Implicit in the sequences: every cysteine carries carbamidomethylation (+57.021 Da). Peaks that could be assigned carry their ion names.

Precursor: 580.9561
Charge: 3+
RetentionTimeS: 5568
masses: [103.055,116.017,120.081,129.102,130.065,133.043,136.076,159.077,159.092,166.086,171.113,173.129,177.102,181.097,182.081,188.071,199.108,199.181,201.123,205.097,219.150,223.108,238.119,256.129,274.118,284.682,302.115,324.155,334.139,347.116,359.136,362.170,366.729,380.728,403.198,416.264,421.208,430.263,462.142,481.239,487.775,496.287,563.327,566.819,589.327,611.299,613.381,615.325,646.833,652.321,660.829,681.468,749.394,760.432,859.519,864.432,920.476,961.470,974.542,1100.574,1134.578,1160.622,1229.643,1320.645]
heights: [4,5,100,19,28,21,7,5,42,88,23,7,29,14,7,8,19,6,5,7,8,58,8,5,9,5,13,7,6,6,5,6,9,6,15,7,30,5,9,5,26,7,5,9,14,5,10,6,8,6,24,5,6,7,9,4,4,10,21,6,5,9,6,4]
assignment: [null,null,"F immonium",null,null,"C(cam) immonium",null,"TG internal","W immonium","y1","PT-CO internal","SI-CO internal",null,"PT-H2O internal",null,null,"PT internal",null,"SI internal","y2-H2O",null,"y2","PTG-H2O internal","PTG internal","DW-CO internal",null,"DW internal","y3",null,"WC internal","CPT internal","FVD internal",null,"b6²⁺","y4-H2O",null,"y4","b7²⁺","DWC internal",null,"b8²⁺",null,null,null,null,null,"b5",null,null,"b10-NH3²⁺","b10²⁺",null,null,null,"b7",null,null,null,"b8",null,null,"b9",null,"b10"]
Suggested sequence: KRSIQFVDWCPTGF
Probability correct: 99%
Close rivals: none
Modifications: only the fixed ones
Theoretical neutral mass: 1739.8454 Da
Cleavages seen: 9 of 13
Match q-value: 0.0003
Neutral mass: 1739.846 Da
Specificity: one end was not made by the enzyme

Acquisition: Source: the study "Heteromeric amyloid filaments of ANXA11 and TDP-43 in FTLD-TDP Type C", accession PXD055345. The material is from Homo sapiens. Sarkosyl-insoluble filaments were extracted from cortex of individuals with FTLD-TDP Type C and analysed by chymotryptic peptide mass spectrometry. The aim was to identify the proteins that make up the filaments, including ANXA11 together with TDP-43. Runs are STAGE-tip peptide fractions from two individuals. Recorded for this sample: material: prefrontal cortex, sarkosyl-insoluble filament extract; clinical group: FTLD-TDP type C; extract: sarkosyl-insoluble, chymotrypsin digest; fraction: 3. The peptides result from digestion with chymotrypsin. Fragment spectra were generated by HCD and measured on Q Exactive Plus.